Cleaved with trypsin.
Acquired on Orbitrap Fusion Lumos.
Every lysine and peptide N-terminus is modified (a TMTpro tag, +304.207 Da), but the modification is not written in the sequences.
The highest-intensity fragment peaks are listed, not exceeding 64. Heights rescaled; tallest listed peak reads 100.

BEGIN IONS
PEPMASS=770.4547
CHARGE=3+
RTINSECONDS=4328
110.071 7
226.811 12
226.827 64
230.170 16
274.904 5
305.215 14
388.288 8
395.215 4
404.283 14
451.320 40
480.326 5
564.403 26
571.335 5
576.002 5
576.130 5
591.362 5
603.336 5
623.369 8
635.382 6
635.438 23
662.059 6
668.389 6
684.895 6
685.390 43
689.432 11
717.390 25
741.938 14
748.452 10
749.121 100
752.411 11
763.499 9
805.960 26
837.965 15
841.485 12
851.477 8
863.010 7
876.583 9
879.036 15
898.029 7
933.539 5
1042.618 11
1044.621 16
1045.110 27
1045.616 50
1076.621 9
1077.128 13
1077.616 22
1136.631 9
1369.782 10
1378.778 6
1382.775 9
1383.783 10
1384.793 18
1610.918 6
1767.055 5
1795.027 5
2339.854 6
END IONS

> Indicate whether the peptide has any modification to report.
Yes, it has oxidation on M1.

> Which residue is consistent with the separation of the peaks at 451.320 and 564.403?
With a residue mass of 113.084, leucine or isoleucine (L/I) matches the gap of 113.083.

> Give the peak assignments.
y1 at 451.320; y2 at 564.403; y3 at 635.438; y4 at 763.499; y5 at 876.583; y13++ at 879.036; b8++ at 603.336; b10++ at 717.390; b12++ at 837.965; y9-NH3++ at 623.369; b4-NH3++ at 395.215; b10-CH4SO at 1369.782; b12-CH4SO at 1610.918; b14-CH4SO at 1795.027; p-CH4SO+++ at 749.121; whole tag at 305.215

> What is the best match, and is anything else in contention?
M[Oxidation]TRPIQASLDLQALK
Chance of being right: 0.99